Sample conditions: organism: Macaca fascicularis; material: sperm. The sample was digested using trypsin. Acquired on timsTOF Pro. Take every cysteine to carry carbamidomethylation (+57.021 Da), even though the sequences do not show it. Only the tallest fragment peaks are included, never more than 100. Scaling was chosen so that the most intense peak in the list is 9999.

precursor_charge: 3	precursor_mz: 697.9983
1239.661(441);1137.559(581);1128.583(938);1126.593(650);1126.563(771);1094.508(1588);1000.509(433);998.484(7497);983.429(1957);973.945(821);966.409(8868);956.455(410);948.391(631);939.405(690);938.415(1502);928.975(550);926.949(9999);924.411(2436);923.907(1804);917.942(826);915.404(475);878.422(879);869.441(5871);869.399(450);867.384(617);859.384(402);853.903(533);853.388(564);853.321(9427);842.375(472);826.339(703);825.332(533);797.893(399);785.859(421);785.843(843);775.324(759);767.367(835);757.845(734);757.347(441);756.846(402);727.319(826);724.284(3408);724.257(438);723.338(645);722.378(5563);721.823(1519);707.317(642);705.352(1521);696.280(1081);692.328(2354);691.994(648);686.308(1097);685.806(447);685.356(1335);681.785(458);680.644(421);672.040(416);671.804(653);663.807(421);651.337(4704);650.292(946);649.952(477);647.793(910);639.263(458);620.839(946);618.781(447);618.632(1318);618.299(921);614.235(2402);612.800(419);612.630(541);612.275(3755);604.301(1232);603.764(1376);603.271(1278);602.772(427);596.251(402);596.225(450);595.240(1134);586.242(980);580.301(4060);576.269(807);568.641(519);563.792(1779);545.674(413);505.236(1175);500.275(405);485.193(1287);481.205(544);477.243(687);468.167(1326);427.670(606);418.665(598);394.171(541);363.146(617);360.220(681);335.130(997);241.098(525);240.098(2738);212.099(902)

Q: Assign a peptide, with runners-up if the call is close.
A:
1) [Gln->pyro-Glu]-QEPGSNQEIKEFAAGYNVK (prob. 99%)

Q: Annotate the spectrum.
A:
853.321,b8
966.409,b9
998.484,y9
869.441,y8
722.378,y7
651.337,y6
580.301,y5
612.275,b11++
724.284,b7
924.411,b17++ 13C
692.328,precursor-NH3+++
923.907,b17++
563.792,y10++
1094.508,b10
705.352,y7-NH3
938.415,a9
603.764,b11-NH3++
603.271,b11-H2O++
335.130,int GYN
917.942,y17-NH3++
757.845,b14++ 13C2
360.220,y3
1126.593,y10
691.994,precursor-H2O+++
948.391,b9-H2O
825.332,a8
915.404,b17-NH3++
596.225,b6
685.806,b12++
757.347,b14++ 13C
1239.661,y11
756.846,b14++